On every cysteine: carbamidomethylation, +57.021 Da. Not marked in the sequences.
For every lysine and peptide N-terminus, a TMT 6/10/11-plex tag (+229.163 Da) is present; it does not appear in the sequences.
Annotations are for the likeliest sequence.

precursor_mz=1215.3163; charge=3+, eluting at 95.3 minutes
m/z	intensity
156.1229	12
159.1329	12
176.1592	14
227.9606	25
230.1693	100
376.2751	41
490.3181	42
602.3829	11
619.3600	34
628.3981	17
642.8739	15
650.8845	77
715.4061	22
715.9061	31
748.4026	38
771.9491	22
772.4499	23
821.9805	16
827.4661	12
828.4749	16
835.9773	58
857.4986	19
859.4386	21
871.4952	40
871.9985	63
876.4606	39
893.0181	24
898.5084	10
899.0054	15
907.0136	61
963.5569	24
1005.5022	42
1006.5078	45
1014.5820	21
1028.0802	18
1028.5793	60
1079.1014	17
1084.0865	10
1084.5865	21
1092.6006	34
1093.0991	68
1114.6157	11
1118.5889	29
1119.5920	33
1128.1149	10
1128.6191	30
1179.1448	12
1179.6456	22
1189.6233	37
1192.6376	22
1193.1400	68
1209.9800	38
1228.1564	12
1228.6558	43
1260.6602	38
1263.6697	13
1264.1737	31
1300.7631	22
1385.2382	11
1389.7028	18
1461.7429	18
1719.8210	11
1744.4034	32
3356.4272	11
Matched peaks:
y1 +K	376.2751
y2 +N	490.3181
y3 +E	619.3600
y4 +E	748.4026
y5 +Q	876.4606
y6 +E	1005.5022
y7 +L	1118.5889
y8 +A	1189.6233
y9 +A	1260.6602
y10 +E	1389.7028
b3 +RLE	628.3981
b5 +AE	828.4749
b7 +KD	1300.7631
b7^2	650.8845
b8^2 +E	715.4061
b9^2 +L	771.9491
b10^2 +Q	835.9773
b11^2 +A	871.4952
b12^2 +A	907.0136
b13^2 +L	963.5569
b14^2 +E	1028.0802
b15^2 +E	1092.6006
b16^2 +A	1128.1149
b17^2 +E	1192.6376
b18^2 +A	1228.1564
b19^2 +A	1263.6697
y5-17	859.4386
b10-17^2	827.4661
b12-17^2	898.5084
b15-17^2	1084.0865
intact tag	230.1693
b8^2 isotope	715.9061
b9^2 isotope	772.4499
b11^2 isotope	871.9985
b12-17^2 isotope	899.0054
y6 isotope	1006.5078
b15-17^2 isotope	1084.5865
b15^2 isotope	1093.0991
y7 isotope	1119.5920
b19^2 isotope	1264.1737
Putative peptide: RLEAEKDELQAALEEAEAALEQEENK
Chance of being right: 99%
Also possible: none
Molecular formula: C147[13C]12H262N37[15N]3O56
Calculated monoisotopic mass: 3642.9197 Da
Matched intensity: 70%
Bond coverage: 21 of 25
Precursor neutral mass: 3642.927 Da

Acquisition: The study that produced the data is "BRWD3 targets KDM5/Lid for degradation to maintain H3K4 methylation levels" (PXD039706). Organism of origin: Drosophila melanogaster. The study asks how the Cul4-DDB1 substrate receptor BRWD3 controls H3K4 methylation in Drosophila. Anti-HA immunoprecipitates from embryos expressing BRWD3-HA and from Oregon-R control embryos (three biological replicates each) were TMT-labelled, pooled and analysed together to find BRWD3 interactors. Sample details: material: embryos; time: 18-24 h after egg laying; extract: anti-HA immunoprecipitation; mixed conditions: BRWD3-HA IP and Oregon-R control IP, 3 replicates each. The enzyme used for digestion was trypsin. MS/MS on Orbitrap Fusion, fragmentation by HCD.